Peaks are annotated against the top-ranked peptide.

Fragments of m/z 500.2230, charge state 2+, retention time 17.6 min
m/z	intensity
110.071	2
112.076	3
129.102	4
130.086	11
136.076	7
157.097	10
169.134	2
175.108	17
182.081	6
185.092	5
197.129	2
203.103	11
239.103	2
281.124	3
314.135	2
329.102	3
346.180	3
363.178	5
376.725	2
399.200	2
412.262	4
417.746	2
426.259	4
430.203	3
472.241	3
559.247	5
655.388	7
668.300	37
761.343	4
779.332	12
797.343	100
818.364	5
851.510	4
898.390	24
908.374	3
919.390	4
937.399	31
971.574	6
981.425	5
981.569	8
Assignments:
182.08,y1+
239.10,y2+
668.30,y6+
797.34,y7+
898.39,y8+
203.10,b2+
761.34,b7+
818.36,b8+
779.33,y7-H2O+
185.09,b2-H2O+
314.14,b3-H2O+
175.11,a2+
430.20,internal GRTD
136.08,immonium Y
Likeliest peptide: TTEGRTDGY
Assignment confidence: firm
Chemical formula: C40H62N12O18
Monoisotopic mass: 998.4305 Da
Precursor error: +0.9 ppm
Share of listed intensity explained: 63%
Cleavages seen: 5 of 8
From protein: 72 kDa type IV collagenase (MMP2, P08253)
Residues: 306-314
Protein's organism: Homo sapiens
Measured neutral mass: 998.431 Da

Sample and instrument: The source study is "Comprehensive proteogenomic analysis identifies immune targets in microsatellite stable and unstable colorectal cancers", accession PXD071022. organism=Homo sapiens. Experimental condition: material: primary tumor tissue (colon); clinical group: colorectal adenocarcinoma; extract: HLA class I peptides (W6/32 immunoprecipitation). The peptides were not produced by a protease digestion step. Spectra from Orbitrap Ascend.